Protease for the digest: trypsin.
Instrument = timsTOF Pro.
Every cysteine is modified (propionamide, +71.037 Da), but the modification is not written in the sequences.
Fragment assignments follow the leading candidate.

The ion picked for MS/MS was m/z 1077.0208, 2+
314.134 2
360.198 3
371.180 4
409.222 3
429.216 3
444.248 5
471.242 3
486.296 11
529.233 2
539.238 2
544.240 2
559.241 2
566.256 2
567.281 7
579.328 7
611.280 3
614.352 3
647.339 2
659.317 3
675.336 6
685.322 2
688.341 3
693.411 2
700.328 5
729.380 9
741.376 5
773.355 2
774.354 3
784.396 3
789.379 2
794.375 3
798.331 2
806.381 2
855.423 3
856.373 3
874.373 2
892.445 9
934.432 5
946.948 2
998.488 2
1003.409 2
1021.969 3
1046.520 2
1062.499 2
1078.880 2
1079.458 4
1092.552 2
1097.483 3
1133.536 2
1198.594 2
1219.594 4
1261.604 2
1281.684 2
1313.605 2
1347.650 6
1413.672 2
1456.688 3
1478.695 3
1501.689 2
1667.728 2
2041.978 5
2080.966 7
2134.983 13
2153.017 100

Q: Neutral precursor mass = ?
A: 2152.027 Da, which is the difference m/z − 1.00728 multiplied by 2.

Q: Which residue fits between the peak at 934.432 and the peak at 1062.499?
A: Difference 128.067, in line with glutamine (Q) (residue mass 128.059).

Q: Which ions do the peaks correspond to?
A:
486.296,y4
614.352,y5
729.380,y6
892.445,y7
1219.594,y10
1347.650,y11
1478.695,y12
946.948,y16++
360.198,b3
675.336,b6
806.381,b7
934.432,b8
1062.499,b9
1133.536,b10
1261.604,b11
1667.728,b14
429.216,b4-H2O
544.240,b5-H2O
2153.017,precursor

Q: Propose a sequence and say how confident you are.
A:
1. M[+15.9949]IVSDIMQQAQYDQPLEK: 99%

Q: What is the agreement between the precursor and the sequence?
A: Since the calculated m/z is 1077.0163, the error works out to +4.2 ppm.

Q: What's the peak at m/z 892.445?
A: The identity of the m/z 892.445 peak is y7: the last 7 residues (YDQPLEK), charge 1+.